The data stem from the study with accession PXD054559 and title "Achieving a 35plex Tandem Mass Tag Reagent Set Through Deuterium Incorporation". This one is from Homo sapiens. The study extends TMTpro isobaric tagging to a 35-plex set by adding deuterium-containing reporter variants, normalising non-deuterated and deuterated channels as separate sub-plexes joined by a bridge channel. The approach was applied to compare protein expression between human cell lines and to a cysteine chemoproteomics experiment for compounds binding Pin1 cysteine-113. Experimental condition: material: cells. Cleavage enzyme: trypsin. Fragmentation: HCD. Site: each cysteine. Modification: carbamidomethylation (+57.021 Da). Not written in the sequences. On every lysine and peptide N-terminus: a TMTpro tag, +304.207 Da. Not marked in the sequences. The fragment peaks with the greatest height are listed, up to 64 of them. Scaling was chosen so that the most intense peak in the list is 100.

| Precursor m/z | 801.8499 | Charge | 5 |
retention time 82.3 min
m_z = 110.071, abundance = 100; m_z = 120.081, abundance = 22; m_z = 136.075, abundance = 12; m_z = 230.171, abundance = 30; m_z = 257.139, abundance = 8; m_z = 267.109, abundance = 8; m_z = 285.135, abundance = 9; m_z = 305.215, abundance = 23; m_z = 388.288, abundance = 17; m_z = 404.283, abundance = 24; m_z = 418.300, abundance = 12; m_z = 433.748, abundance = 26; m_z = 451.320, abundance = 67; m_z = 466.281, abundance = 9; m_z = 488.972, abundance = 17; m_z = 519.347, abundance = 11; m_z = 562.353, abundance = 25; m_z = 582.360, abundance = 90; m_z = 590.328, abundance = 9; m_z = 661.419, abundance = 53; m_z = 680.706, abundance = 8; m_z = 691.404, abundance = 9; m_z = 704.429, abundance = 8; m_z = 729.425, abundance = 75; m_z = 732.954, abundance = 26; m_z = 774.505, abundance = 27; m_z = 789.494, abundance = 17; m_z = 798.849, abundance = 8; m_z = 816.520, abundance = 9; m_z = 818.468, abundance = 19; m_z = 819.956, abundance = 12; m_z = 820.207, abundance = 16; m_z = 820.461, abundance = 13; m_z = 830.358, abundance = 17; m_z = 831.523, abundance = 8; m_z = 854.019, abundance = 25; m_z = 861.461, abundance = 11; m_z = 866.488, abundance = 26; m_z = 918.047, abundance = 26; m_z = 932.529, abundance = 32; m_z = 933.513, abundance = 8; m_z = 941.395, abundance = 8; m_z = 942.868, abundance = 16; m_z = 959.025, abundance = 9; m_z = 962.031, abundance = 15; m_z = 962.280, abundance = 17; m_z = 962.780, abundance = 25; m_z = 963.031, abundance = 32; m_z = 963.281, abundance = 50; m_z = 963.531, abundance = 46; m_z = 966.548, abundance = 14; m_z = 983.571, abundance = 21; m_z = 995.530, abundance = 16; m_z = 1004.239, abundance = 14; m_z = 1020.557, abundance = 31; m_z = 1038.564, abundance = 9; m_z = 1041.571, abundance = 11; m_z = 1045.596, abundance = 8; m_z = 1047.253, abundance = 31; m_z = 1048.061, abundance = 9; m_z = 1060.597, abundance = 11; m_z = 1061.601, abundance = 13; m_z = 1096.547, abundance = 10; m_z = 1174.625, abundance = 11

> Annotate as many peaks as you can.
451.32 (y1) | 582.36 (y2) | 729.43 (y3) | 866.49 (y4) | 433.75 (y4^2+) | 995.53 (y5) | 590.33 (y7^2+) | 1020.56 (y12^2+) | 680.71 (y12^3+) | 404.28 (b1) | 562.35 (b3) | 661.42 (b4) | 774.51 (b5) | 831.52 (b6) | 732.95 (b9^2+) | 789.49 (b10^2+) | 854.02 (b11^2+) | 918.05 (b12^2+) | 983.57 (b13^2+) | 942.87 (b18^3+) | 966.55 (b19^3+) | 1004.24 (b20^3+) | 1047.25 (b21^3+) | 963.03 (y11-H2O^2+) | 257.14 (int HF-CO) | 267.11 (int EH) | 285.14 (int HF) | 691.40 (int GSNK) | 861.46 (int PSKED) | 110.07 (Imm-H) | 120.08 (Imm-F) | 305.22 (cleaved tag) | 963.53 (y11-H2O^2+ isotope)

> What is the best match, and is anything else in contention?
{"VGTVIGSNKLEQMPSKEDAIEHFMK": "99%"}